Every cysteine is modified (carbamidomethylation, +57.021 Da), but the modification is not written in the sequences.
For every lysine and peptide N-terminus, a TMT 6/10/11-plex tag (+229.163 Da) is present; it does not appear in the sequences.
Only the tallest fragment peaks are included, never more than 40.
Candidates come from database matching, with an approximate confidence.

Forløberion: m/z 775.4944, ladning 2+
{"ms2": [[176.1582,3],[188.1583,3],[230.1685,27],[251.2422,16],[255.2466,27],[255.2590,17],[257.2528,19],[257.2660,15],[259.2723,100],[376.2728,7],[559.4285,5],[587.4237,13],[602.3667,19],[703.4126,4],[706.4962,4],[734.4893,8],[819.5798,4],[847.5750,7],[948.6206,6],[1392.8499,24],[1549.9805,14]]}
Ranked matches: {"KFLTPEK": "98%"}
Molecular formula: C65[13C]12H127N12[15N]3O17
Precursor error: -6.8 ppm
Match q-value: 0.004
Annotated peaks: 376.27 y1+; 602.37 y3+; 703.41 y4+; 587.42 b1+; 734.49 b2+; 847.58 b3+; 948.62 b4+; 559.43 a1+; 706.50 a2+; 819.58 a3+; 1549.98 prec+; 230.17 tag ion

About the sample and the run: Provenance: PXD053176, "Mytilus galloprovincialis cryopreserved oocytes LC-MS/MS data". The specimen is from Mytilus galloprovincialis. Conditions of this sample: material: oocytes; multiplexed conditions: seawater control, DMSO 1.5 M, ethylene glycol 1.5 M, each cryoprotectant with flash freezing or monitored slow freezing; fraction: 7. Proteins were subjected to digestion with trypsin. Spectrometer: LTQ Orbitrap Elite.